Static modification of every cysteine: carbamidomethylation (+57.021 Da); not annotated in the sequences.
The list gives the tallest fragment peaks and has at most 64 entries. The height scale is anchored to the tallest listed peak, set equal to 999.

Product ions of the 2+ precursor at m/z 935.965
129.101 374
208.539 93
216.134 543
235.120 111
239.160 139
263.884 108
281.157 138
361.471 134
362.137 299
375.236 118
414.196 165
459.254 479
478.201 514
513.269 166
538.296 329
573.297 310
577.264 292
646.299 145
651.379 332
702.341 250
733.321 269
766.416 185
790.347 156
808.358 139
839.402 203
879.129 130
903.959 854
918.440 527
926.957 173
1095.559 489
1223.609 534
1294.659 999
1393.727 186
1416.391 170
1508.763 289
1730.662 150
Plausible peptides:
1) SKM[Oxidation]DVAQSELDIYLSR [0.99]
Modifications: oxidation on M3
From protein: Structural maintenance of chromosomes protein 4 (SMC4, Q9NTJ3)
Position in protein: 497-512
Species: Homo sapiens
Precursor neutral mass: 1869.915 Da
Marked peaks:
  216.134 b2
  362.137 M[Oxidation]DV internal
  375.236 y3
  414.196 b4-CH4SO
  478.201 b4
  513.269 b5-CH4SO
  538.296 y4
  577.264 b5
  651.379 y5
  766.416 y6
  903.959 parent-CH4SO^2+
  926.957 parent-H2O^2+
  1095.559 y9
  1223.609 y10
  1294.659 y11
  1393.727 y12
  1508.763 y13

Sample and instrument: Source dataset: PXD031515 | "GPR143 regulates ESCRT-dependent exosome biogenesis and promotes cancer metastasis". Sample: Homo sapiens. Instrument = Q Exactive.